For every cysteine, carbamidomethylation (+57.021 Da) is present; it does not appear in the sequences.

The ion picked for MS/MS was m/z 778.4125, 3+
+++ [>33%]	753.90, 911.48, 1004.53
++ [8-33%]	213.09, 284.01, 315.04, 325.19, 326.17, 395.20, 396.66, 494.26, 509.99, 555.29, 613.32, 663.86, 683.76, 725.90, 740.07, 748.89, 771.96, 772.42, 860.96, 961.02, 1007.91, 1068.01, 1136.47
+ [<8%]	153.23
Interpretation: N[Deamidated]PISVTDVGRPFTSGQTSVTLR (probable)
Mods: deamidation on N1
Intensity explained: 69%
Neutral mass: 2332.216 Da
Identified fragments: b2 (213.09); b3 (326.17); b4-H2O (395.20); b5-H2O (494.26); b6 (613.32); y21+++ (740.07); y14++ (753.90); prec-H2O+++ (772.42); y16++ (860.96); y17++ (911.48); y18++ (961.02); y19++ (1004.53)

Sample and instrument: The biological material was derived from Homo sapiens. Proteolysis was carried out with trypsin. Fragmentation type: HCD.